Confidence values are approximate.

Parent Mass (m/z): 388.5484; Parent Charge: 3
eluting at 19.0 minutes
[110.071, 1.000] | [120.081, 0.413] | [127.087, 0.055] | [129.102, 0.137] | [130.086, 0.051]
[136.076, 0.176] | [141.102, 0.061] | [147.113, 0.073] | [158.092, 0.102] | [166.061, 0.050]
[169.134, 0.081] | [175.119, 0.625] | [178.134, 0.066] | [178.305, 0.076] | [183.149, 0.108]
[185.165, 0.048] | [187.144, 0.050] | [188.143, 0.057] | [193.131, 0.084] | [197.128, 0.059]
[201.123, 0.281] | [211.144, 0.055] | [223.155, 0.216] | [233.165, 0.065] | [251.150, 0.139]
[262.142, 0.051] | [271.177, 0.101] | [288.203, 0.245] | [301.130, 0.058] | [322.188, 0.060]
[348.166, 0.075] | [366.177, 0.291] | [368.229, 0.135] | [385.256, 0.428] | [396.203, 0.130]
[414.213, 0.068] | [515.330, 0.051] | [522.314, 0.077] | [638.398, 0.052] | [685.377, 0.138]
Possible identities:
* DLHIYHPLR | 99%
Formula: C54H82N16O13
Monoisotopic mass: 1162.6247 Da
Precursor mass error: -1.2 ppm
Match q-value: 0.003
Protein's organism: Scylla paramamosain
Precursor neutral mass: 1162.623 Da
Peak annotations:
[110.071, 1.000] immonium H | [120.081, 0.413] unassigned | [127.087, 0.055] unassigned | [129.102, 0.137] unassigned | [130.086, 0.051] unassigned
[136.076, 0.176] immonium Y | [141.102, 0.061] unassigned | [147.113, 0.073] unassigned | [158.092, 0.102] y1-17 | [166.061, 0.050] unassigned
[169.134, 0.081] unassigned | [175.119, 0.625] y1 | [178.134, 0.066] unassigned | [178.305, 0.076] unassigned | [183.149, 0.108] internal-PL-28
[185.165, 0.048] unassigned | [187.144, 0.050] unassigned | [188.143, 0.057] unassigned | [193.131, 0.084] y3(2+) | [197.128, 0.059] unassigned
[201.123, 0.281] a2 | [211.144, 0.055] internal-PL | [223.155, 0.216] internal-LH-28 | [233.165, 0.065] unassigned | [251.150, 0.139] internal-LH
[262.142, 0.051] unassigned | [271.177, 0.101] y2-17 | [288.203, 0.245] y2 | [301.130, 0.058] internal-YH | [322.188, 0.060] unassigned
[348.166, 0.075] b3-18 | [366.177, 0.291] b3 | [368.229, 0.135] y3-17 | [385.256, 0.428] y3 | [396.203, 0.130] unassigned
[414.213, 0.068] internal-HIY | [515.330, 0.051] unassigned | [522.314, 0.077] y4 | [638.398, 0.052] unassigned | [685.377, 0.138] y5

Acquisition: The sample was obtained from Scylla paramamosain. Protease used: trypsin. How were the spectra acquired? On Orbitrap Fusion Lumos, using HCD.